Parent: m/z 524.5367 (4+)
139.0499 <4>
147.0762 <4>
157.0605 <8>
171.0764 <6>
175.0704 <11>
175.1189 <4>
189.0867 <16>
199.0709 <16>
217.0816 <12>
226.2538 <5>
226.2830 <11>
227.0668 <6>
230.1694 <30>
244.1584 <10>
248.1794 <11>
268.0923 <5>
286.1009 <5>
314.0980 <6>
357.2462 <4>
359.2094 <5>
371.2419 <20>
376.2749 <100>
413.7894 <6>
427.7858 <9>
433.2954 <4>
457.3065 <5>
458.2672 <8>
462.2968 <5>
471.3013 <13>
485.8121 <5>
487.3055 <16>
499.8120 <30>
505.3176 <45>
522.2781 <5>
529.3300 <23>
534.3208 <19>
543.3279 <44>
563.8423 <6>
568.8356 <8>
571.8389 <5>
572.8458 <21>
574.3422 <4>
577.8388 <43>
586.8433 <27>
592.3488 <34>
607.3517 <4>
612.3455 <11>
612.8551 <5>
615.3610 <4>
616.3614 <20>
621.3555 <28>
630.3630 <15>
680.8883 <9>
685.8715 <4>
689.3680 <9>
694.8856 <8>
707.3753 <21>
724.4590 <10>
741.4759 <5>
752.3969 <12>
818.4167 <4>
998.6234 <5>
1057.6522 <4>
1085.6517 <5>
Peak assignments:
376.2749,y1+
505.3176,y2+
592.3488,y3+
707.3753,y4+
741.4759,b4+
371.2419,b4++
427.7858,b5++
471.3013,b6++
998.6234,b7+
499.8120,b7++
1085.6517,b8+
543.3279,b8++
586.8433,b9++
630.3630,b10++
694.8856,b11++
752.3969,b12++
487.3055,y2-H2O+
244.1584,y2-H2O++
574.3422,y3-H2O+
689.3680,y4-H2O+
724.4590,b4-NH3+
462.2968,b6-H2O++
534.3208,b8-H2O++
577.8388,b9-H2O++
621.3555,b10-H2O++
685.8715,b11-H2O++
1057.6522,a8+
147.0762,internal-SS-CO
157.0605,internal-SS-H2O
175.0704,internal-SS
189.0867,internal-SE-CO
199.0709,internal-SE-H2O
217.0816,internal-SE
230.1694,intact tag
Best hit: [+229.1629]-RILELSGSSSEDSEK[+229.1629] - 0.99
PTMs: a TMT 6/10/11-plex tag on the N-terminus and a TMT 6/10/11-plex tag on K15
Mass error: -1.6 ppm
Matched intensity: 74%
Backbone bonds with an ion: 11 of 14
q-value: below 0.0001
Taxon: Homo sapiens
Observed mass: 2094.118 Da
Residues whose order the peaks leave open: R1-E4

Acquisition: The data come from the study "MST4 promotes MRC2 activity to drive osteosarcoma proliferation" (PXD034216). The material is from Homo sapiens. Sample conditions: strain: SaOS-2; material: osteosarcoma cells; tmt mix: MST4 overexpression and empty vector control, three replicates each. The protease here was trypsin. Run on Orbitrap Fusion, fragmented with HCD.